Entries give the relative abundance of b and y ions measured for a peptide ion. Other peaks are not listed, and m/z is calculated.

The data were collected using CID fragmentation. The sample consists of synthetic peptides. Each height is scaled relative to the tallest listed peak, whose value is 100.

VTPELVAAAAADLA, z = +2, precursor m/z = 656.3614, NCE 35
639.371=100 = b(6)
673.352=75 = y(8)
1109.584=58 = b(12)
852.483=52 = b(9)
781.445=40 = b(8)
531.277=37 = y(6)
540.303=34 = b(5)
602.314=31 = y(7)
460.240=28 = y(5)
772.420=19 = y(9)
710.408=18 = b(7)
923.520=16 = b(10)
994.557=8 = b(11)
389.203=7 = y(4)
203.139=4 = y(2)
318.166=2 = y(3)
885.504=2 = y(10)
1111.599=2 = y(12)
201.123=1 = b(2)
427.219=1 = b(4)
1222.668=1 = b(13)

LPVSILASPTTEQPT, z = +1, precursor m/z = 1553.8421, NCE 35
1337.731=100 = b(13)
773.368=29 = y(7)
1209.672=27 = b(12)
860.400=17 = y(8)
1044.521=8 = y(10)
781.482=7 = b(8)
931.437=6 = y(9)
979.582=6 = b(10)
1434.784=5 = b(14)
694.450=4 = b(7)
623.413=3 = b(6)
676.315=3 = y(6)
1080.630=3 = b(11)
1244.637=3 = y(12)
510.329=2 = b(5)
1157.605=2 = y(11)
1440.758=2 = y(14)
878.535=1 = b(9)

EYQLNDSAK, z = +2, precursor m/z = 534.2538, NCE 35
647.336=100 = y(6)
420.209=68 = y(4)
388.201=44 = y(7)++
305.182=27 = y(3)
775.394=27 = y(7)
648.299=24 = b(5)
421.172=15 = b(3)
218.150=7 = y(2)
293.113=7 = b(2)
469.733=7 = y(8)++
938.458=7 = y(8)
763.326=5 = b(6)
921.395=5 = b(8)

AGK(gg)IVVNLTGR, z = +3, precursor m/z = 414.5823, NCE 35
333.188=100 = y(3)
560.315=67 = y(5)
446.272=55 = y(4)
341.716=53 = b(6)++
583.356=50 = b(5)
398.737=41 = b(7)++
455.279=36 = b(8)++
330.195=33 = y(6)++
436.272=29 = y(8)++
682.425=26 = b(6)
232.140=24 = y(2)
371.204=23 = b(3)
280.661=22 = y(5)++
292.182=22 = b(5)++
505.803=14 = b(9)++
484.288=13 = b(4)
557.341=12 = y(9)++
796.468=12 = b(7)
379.730=11 = y(7)++
242.648=10 = b(4)++
659.383=10 = y(6)
585.851=7 = y(10)++
129.066=5 = b(2)
223.640=4 = y(4)++
167.098=2 = y(3)++
175.119=2 = y(1)
186.106=1 = b(3)++
534.314=1 = b(10)++

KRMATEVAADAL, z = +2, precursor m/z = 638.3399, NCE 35
537.274=100 = b(10)++
572.793=73 = b(11)++
816.440=24 = b(7)
479.761=21 = b(9)++
887.477=19 = b(8)
444.242=12 = b(8)++
958.514=12 = b(9)
717.371=9 = b(6)
487.281=7 = b(4)
1073.541=6 = b(10)
408.723=4 = b(7)++
460.240=4 = y(5)
789.399=3 = y(8)
1147.578=3 = y(11)
203.139=2 = y(2)
318.166=2 = y(3)
389.203=2 = y(4)
588.329=2 = b(5)
285.203=1 = b(2)
416.244=1 = b(3)
559.309=1 = y(6)
688.351=1 = y(7)
860.436=1 = y(9)

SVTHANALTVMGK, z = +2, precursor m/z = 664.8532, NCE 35
571.803=100 = y(11)++
904.492=62 = y(9)
521.279=58 = y(10)++
833.455=45 = y(8)
335.175=20 = y(3)
1125.572=19 = b(11)
496.251=18 = b(5)
535.291=15 = y(5)
610.294=15 = b(6)
648.375=15 = y(6)
994.532=15 = b(10)
563.290=13 = b(11)++
895.463=12 = b(9)
425.214=11 = b(4)
719.412=11 = y(7)
794.416=11 = b(8)
1041.551=11 = y(10)
1142.599=9 = y(11)
434.243=8 = y(4)
621.337=8 = y(12)++
681.331=8 = b(7)
1182.594=7 = b(12)
204.134=6 = y(2)
497.769=6 = b(10)++
417.231=4 = y(8)++
591.800=4 = b(12)++
187.108=3 = b(2)
288.155=2 = b(3)
448.235=2 = b(9)++
341.169=1 = b(7)++
397.711=1 = b(8)++
452.750=1 = y(9)++

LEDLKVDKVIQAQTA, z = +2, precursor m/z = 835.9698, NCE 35
740.922=100 = b(13)++
1153.683=96 = b(10)
791.446=68 = b(14)++
1281.741=64 = b(11)
1040.599=54 = b(9)
1072.600=48 = y(10)
1352.778=44 = b(12)
698.408=42 = b(6)
813.435=40 = b(7)
657.393=36 = y(12)++
973.531=36 = y(9)
358.161=28 = b(3)
858.504=22 = y(8)
1200.695=22 = y(11)
714.906=20 = y(13)++
471.245=18 = b(4)
518.257=18 = y(5)
631.341=18 = y(6)
941.530=18 = b(8)
641.374=15 = b(11)++
676.893=15 = b(12)++
599.340=13 = b(5)
730.409=9 = y(7)
779.428=9 = y(14)++
600.851=7 = y(11)++
319.161=6 = y(3)
390.198=6 = y(4)
577.345=3 = b(10)++
1313.779=3 = y(12)
1428.806=3 = y(13)
1480.837=3 = b(13)
243.134=2 = b(2)
429.756=2 = y(8)++
520.803=2 = b(9)++
487.269=1 = y(9)++

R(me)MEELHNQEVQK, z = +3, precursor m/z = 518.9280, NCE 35
498.267=100 = y(8)++
640.806=80 = b(10)++
591.272=79 = b(9)++
560.250=64 = b(4)
745.384=49 = y(6)
704.836=45 = b(11)++
673.334=43 = b(5)
405.700=40 = b(6)++
441.725=28 = y(7)++
462.721=28 = b(7)++
503.282=22 = y(4)
627.310=17 = y(10)++
526.751=15 = b(8)++
631.341=15 = y(5)
431.207=14 = b(3)
374.240=12 = y(3)
810.393=10 = b(6)
275.171=4 = y(2)
373.196=4 = y(6)++
562.788=4 = y(9)++
882.443=4 = y(7)
924.436=4 = b(7)
302.165=3 = b(2)
692.830=3 = y(11)++
252.145=2 = y(4)++

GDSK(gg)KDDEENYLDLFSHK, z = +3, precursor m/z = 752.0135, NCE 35
859.467=100 = y(7)
860.374=53 = b(7)
631.356=45 = y(5)
698.287=38 = b(11)++
812.860=32 = y(13)++
518.272=29 = y(4)
1022.531=27 = y(8)
876.907=23 = y(14)++
568.790=19 = y(9)++
942.418=17 = b(15)++
371.204=14 = y(3)
989.417=13 = b(8)
746.383=12 = y(6)
868.884=12 = b(14)++
1118.460=12 = b(9)
1136.573=12 = y(9)
616.755=10 = b(10)++
633.312=10 = y(10)++
1054.464=10 = b(17)++
511.769=9 = y(8)++
697.833=9 = y(11)++
502.226=8 = b(4)
559.733=8 = b(9)++
630.321=8 = b(5)
997.976=8 = y(15)++
284.172=6 = y(2)
430.691=6 = b(7)++
1041.492=5 = y(16)++
1232.503=5 = b(10)
985.934=4 = b(16)++
373.695=3 = y(6)++
495.212=3 = b(8)++
745.348=3 = b(6)
754.829=3 = b(12)++
316.182=1 = y(5)++
1265.616=1 = y(10)

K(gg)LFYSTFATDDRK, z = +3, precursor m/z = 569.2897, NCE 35
675.820=100 = y(11)++
634.315=35 = y(5)
705.353=32 = y(6)
477.238=26 = y(8)++
602.286=24 = y(10)++
303.214=19 = y(2)
418.241=19 = y(3)
732.362=18 = y(12)++
854.441=17 = b(6)
356.229=15 = b(2)
533.268=15 = y(4)
666.361=15 = b(4)
503.298=12 = b(3)
426.714=10 = y(7)++
353.180=9 = y(6)++
317.661=8 = y(5)++
520.754=8 = y(9)++
852.421=8 = y(7)
702.328=7 = b(11)++
1001.509=6 = b(7)
753.393=5 = b(5)
209.624=3 = y(3)++
427.724=3 = b(6)++
644.814=3 = b(10)++
1072.546=3 = b(8)
501.258=2 = b(7)++
536.777=2 = b(8)++
587.301=2 = b(9)++
780.378=2 = b(12)++
953.469=2 = y(8)
1040.501=2 = y(9)
267.138=1 = y(4)++
377.200=1 = b(5)++
1288.621=1 = b(10)

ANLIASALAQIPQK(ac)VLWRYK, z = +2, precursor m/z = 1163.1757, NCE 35
1259.726=100 = y(9)
1372.810=22 = y(10)
1571.906=21 = y(12)
1500.869=19 = y(11)
1066.625=17 = b(11)
765.441=12 = y(5)
1684.990=10 = y(13)
825.483=9 = b(9)
878.517=8 = y(14)++
953.541=8 = b(10)
652.357=7 = y(4)
864.509=7 = y(6)
957.552=7 = y(16)++
754.446=6 = b(8)
1843.059=6 = y(15)
466.277=5 = y(3)
1014.094=5 = y(17)++
1034.615=5 = y(7)
922.033=4 = y(15)++
1070.636=4 = y(18)++
1756.027=4 = y(14)
641.362=3 = b(7)
1127.657=3 = y(19)++
1914.096=3 = y(16)
483.293=2 = b(5)
731.425=2 = b(14)++
1090.123=2 = b(19)++
1560.911=2 = b(15)
570.325=1 = b(6)
780.959=1 = b(15)++
786.456=1 = y(12)++
842.998=1 = y(13)++
1291.737=1 = b(13)
1461.842=1 = b(14)
1673.995=1 = b(16)

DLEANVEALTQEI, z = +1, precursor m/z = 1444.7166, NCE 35
1313.622=100 = b(12)
955.473=52 = b(9)
1056.521=34 = b(10)
1184.579=31 = b(11)
842.389=15 = b(8)
642.309=6 = b(6)
771.352=6 = b(7)
803.415=5 = y(7)
543.241=3 = b(5)
674.372=3 = y(6)
1087.563=3 = y(10)
902.483=2 = y(8)
1016.526=2 = y(9)
1216.606=1 = y(11)
1329.690=1 = y(12)

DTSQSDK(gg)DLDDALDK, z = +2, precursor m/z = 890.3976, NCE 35
782.360=100 = y(13)++
1348.623=83 = y(11)
904.426=68 = y(8)
1146.564=59 = y(9)
789.399=57 = y(7)
832.884=54 = y(14)++
676.315=53 = y(6)
561.288=49 = y(5)
446.261=44 = y(4)
1261.591=44 = y(10)
1219.507=29 = b(10)
991.396=22 = b(8)
674.815=21 = y(11)++
1104.480=21 = b(9)
1518.655=21 = b(13)
1633.682=21 = b(14)
1334.534=19 = b(11)
375.224=17 = y(3)
738.844=14 = y(12)++
876.369=14 = b(7)
1405.571=14 = b(12)
519.205=13 = b(5)
262.140=12 = y(2)
634.231=11 = b(6)
432.173=8 = b(4)
759.831=6 = b(13)++
703.289=4 = b(12)++
1563.713=4 = y(13)
573.786=3 = y(9)++
631.299=3 = y(10)++
817.345=3 = b(14)++
304.114=2 = b(3)
667.771=2 = b(11)++
1476.681=2 = y(12)
552.744=1 = b(9)++